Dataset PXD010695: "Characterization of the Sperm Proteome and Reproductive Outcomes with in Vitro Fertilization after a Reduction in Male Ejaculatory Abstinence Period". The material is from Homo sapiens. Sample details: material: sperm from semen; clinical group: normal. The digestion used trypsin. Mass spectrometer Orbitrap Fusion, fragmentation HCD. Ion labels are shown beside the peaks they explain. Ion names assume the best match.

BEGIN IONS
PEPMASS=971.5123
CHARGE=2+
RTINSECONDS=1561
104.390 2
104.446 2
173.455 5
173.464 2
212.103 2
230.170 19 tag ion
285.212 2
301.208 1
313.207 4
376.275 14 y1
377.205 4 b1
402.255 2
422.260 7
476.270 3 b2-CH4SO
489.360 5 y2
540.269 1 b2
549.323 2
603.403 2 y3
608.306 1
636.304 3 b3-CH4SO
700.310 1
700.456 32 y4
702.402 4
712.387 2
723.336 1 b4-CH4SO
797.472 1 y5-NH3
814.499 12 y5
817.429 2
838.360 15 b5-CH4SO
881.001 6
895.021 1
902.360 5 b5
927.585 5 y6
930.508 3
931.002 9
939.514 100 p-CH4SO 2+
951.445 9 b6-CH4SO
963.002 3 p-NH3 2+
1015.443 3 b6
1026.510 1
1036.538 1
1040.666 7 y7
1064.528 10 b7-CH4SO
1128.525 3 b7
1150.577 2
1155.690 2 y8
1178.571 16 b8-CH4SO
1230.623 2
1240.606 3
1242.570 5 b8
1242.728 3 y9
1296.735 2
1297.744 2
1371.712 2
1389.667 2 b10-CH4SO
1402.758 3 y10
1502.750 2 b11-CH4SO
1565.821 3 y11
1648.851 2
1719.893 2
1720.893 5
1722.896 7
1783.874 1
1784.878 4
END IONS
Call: (tmt)-M(ox)YC(cam)SDLLNPNLK(tmt) (0.99)
Molecular formula: C79[13C]8H142N18[15N]2O25S2
Intensity explained: 75%
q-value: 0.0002
Source protein: Sperm acrosome membrane-associated protein 3 (SPACA3, Q8IXA5)
Position in protein: 164-175
Species: Homo sapiens
Stretches of unproven order: none